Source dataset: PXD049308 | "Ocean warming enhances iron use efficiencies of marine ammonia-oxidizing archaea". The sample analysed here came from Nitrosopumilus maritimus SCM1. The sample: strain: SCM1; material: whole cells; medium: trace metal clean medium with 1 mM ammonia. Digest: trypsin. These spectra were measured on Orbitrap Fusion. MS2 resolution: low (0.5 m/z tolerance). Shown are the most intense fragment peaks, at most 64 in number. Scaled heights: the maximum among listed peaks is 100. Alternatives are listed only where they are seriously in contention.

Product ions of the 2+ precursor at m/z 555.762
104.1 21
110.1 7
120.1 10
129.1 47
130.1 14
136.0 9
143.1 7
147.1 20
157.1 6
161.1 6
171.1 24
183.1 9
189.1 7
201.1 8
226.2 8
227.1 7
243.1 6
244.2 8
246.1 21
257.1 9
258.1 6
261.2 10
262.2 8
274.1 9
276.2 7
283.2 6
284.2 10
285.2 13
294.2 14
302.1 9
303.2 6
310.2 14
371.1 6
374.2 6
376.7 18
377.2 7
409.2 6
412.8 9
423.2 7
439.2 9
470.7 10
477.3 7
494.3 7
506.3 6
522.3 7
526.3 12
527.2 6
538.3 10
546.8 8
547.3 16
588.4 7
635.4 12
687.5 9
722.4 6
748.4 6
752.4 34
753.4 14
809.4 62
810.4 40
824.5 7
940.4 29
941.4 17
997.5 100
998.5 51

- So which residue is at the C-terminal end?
  Lysine [K].

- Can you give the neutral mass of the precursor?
  The value is 1109.509 Da, the product of (m/z − 1.00728) and 2.

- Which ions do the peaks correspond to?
  104.1 [Imm-M] | 129.1 [y1-H2O] | 136.0 [Imm-Y] | 143.1 [a2] | 147.1 [y1] | 171.1 [b2] | 274.1 [a3] | 276.2 [y2] | 284.2 [b3-H2O] | 302.1 [b3] | 376.7 [y6 2+] | 439.2 [y3] | 470.7 [y8 2+] | 526.3 [y4] | 546.8 [precursor-H2O 2+] | 752.4 [y6] | 753.4 [y6 iso1] | 809.4 [y7] | 810.4 [y7 iso1] | 940.4 [y8] | 941.4 [y8 iso1] | 997.5 [y9] | 998.5 [y9 iso1]

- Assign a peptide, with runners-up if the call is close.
  IGMGPESYEK (confident, 99%)

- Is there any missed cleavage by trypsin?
  Missed sites: 0.

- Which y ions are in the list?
  y1, y2, y3, y4, y6, y7, y8 and y9.

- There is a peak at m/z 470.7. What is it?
  mz=470.7; ion=y8 2+; description=the last 8 residues (MGPESYEK), charge 2+